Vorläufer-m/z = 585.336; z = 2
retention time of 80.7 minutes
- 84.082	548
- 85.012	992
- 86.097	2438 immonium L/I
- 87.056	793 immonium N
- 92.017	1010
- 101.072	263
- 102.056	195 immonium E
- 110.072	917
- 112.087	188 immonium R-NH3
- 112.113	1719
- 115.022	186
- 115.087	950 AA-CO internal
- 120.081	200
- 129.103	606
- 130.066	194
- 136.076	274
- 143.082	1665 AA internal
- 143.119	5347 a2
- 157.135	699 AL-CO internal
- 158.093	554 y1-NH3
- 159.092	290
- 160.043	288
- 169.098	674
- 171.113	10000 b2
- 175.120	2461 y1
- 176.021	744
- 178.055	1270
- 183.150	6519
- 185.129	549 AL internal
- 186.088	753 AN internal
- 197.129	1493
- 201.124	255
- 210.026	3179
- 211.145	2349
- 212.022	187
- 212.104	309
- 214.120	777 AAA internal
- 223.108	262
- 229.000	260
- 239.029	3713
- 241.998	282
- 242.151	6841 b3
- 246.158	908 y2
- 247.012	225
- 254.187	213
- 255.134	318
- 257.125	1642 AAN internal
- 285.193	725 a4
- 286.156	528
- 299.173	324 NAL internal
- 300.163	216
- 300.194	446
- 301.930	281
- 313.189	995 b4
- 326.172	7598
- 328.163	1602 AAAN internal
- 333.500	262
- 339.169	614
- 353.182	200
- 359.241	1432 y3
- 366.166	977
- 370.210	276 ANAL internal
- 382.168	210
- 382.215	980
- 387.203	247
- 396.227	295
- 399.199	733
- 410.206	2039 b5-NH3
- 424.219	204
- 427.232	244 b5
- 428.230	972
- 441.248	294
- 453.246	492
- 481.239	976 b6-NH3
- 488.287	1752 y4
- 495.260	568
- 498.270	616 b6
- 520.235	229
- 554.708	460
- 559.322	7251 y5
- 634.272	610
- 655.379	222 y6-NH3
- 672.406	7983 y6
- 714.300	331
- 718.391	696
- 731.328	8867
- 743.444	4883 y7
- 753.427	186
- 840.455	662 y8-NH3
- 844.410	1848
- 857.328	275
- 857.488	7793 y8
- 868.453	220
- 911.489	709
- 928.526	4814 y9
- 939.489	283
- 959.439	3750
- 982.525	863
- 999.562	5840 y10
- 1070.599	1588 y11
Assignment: VAAANALAELAR (near certain, 99%)
Modified residues: none
Theoretical neutral mass: 1168.6564 Da
Backbone bonds with an ion: 11 of 11
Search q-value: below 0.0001
Residues whose order the peaks leave open: none

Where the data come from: The protein sample was treated with trypsin for digestion. The mass spectrometer used for acquisition was Q Exactive.